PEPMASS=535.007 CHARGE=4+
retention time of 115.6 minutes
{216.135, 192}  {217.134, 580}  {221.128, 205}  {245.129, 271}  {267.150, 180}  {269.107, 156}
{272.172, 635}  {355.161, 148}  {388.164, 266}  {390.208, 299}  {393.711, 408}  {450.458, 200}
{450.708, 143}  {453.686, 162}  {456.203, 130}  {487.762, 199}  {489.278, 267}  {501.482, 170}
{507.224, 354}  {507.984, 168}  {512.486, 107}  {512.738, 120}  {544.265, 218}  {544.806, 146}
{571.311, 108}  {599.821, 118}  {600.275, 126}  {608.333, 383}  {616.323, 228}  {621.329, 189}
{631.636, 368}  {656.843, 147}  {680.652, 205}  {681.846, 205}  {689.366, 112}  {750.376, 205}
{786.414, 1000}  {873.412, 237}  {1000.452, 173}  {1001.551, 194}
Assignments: y5 = 689.366; y6 +P = 786.414; y6++ = 393.711; y8 +SK = 1001.551; y10++ +MV = 616.323; y11++ +M = 681.846; y12++ +H = 750.376; y13+++ +M = 544.265; y14++ +D = 873.412; y15+++ +F = 631.636; y16+++ +F = 680.652; b2 +PF = 245.129; b4 +FD = 507.224; b6++ +MH = 388.164; b7++ +M = 453.686; a2 = 217.134; int SK = 216.135; int MH = 269.107; int PEQ = 355.161
Putative peptide: PFFDMHMMVSKPEQWVK
Est. probability: 99%
Competing matches: n/a
Mods: none
Intensity explained: 57%
Bonds covered: 10 of 16
Measured neutral mass: 2135.999 Da
Order not shown by the fragments: M8-V9, S10-K11, E13-K17

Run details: The sample was obtained from Homo sapiens. Sample details: run type: fraction series; material: cell lysate tryptic digest; method: 2D SCX-RP UHPLC-MS/MS, long gradients; fraction: SCX 500 mM salt step. Which fragmentation method? HCD.